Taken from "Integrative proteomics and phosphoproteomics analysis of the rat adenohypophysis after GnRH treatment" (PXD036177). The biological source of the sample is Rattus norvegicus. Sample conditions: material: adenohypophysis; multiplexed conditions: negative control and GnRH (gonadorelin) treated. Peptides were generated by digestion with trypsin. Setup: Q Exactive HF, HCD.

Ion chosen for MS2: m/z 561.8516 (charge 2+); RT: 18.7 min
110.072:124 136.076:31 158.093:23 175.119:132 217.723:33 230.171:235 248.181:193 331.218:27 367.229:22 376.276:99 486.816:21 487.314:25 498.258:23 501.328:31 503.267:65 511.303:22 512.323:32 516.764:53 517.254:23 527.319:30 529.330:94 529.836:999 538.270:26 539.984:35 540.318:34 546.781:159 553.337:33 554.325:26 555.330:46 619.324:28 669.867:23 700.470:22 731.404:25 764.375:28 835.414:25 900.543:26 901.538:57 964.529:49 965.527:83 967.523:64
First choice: (tmt)-ILQHVQR (0.45) / (tmt)-LQLLNHR (0.10)
Another sequence also explains some of the peaks.
Measured neutral mass: 1121.689 Da
Assigned peaks under the best match:
  110.07 immonium H
  158.09 y1-NH3
  175.12 y1
  230.17 intact tag
  553.34 precursor-NH3++